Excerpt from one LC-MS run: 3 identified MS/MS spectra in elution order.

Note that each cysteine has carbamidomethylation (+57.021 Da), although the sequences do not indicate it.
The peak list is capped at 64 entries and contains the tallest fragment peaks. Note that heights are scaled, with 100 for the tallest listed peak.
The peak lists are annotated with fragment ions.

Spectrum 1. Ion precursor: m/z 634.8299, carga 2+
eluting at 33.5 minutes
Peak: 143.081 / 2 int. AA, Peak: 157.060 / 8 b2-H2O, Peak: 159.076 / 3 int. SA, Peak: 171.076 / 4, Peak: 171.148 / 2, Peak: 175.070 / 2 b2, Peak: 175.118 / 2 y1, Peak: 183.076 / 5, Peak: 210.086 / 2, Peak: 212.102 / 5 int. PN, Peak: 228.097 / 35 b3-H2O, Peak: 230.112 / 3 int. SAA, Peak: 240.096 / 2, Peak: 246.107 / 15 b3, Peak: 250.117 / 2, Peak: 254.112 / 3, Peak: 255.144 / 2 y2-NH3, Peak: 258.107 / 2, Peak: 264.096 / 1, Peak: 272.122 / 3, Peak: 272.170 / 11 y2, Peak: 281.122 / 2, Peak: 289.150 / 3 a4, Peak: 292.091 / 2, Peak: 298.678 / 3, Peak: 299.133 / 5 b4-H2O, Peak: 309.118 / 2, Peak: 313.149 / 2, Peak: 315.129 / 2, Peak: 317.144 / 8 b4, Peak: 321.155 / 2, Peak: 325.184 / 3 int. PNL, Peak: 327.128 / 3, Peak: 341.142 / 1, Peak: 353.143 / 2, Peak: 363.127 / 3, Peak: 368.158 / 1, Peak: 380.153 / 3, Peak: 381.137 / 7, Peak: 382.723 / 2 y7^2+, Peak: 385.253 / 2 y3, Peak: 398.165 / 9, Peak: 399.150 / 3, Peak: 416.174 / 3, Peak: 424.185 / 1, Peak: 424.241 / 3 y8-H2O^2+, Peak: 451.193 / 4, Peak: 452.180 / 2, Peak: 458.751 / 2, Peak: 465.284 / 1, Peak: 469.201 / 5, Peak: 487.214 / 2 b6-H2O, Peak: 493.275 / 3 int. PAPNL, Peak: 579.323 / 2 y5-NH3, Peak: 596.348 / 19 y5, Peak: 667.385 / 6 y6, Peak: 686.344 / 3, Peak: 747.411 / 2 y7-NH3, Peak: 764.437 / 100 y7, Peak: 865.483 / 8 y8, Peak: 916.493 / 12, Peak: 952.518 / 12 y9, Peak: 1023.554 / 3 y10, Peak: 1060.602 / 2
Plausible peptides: {"SSAASTPAPNLPR": "very strong, 99%"}
Species: Homo sapiens

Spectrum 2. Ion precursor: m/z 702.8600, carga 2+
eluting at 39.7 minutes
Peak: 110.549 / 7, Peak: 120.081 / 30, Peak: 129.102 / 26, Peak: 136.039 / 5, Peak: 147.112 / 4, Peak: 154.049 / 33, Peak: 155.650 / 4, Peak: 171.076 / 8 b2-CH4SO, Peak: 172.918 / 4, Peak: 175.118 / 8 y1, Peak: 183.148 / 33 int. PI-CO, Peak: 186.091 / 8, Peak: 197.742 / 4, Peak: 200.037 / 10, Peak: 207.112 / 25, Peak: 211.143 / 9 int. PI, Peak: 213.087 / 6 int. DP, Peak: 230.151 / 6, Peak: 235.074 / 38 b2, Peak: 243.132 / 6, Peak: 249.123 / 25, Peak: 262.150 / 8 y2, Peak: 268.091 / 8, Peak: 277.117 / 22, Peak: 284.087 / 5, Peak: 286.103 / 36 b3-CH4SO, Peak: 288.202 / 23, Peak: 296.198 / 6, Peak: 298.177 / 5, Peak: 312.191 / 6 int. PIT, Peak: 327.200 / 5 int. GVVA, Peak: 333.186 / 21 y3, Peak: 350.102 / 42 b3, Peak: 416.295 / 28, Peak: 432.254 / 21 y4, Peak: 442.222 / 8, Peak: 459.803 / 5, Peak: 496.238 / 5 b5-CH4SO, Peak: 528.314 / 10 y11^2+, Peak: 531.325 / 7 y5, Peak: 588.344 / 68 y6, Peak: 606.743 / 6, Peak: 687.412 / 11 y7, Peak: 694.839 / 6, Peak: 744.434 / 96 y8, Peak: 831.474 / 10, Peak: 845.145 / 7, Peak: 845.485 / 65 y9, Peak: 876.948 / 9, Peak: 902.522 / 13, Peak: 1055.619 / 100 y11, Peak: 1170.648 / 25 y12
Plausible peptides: {"SM(+15.99)DPITGVGVVASR": "very strong, 99%"}
Species: Homo sapiens

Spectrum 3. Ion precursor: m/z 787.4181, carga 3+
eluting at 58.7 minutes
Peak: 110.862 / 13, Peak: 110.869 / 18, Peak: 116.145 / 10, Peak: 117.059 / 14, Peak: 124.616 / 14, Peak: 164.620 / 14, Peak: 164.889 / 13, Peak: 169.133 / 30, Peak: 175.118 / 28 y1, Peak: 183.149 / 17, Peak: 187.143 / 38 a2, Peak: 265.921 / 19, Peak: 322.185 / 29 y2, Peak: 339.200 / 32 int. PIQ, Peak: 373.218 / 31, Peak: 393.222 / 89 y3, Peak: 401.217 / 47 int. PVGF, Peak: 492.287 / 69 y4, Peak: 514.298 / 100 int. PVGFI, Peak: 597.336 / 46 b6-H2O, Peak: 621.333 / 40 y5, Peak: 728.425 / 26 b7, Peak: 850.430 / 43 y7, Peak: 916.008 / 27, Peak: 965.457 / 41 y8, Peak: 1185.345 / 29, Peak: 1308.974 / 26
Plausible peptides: {"TLPVGFIPIQETVDTQEVAFR": "strong, 90%"}
Species: Homo sapiens

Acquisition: The sample was taken from Homo sapiens. Ion dissociation was performed by HCD.